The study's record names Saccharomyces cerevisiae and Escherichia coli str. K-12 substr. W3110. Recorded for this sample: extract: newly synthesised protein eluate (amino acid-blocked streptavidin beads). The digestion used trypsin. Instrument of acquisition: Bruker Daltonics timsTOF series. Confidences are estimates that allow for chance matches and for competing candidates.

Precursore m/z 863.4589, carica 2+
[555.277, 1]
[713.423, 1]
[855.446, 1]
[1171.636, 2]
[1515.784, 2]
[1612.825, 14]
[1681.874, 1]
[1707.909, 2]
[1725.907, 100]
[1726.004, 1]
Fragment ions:
| m/z | ion |
|---|---|
| 555.28 | b5+ |
| 713.42 | y7+ |
| 1171.64 | y12+ |
| 1515.78 | y15+ |
| 1612.83 | y16+ |
| 1725.91 | precursor+ |
Interpretation: IPQESGGTKDITGGLPR [90%]
Modifications: none
Precursor mass error: -1.4 ppm
Matched intensity: 95%
Protein: DNA-directed RNA polymerase subunit beta' (rpoC, P0A8T8)
Protein's organism: Escherichia coli
Precursor neutral mass: 1724.903 Da
Residues the ladder does not order: Q3-S5, G6-D10, I11-R17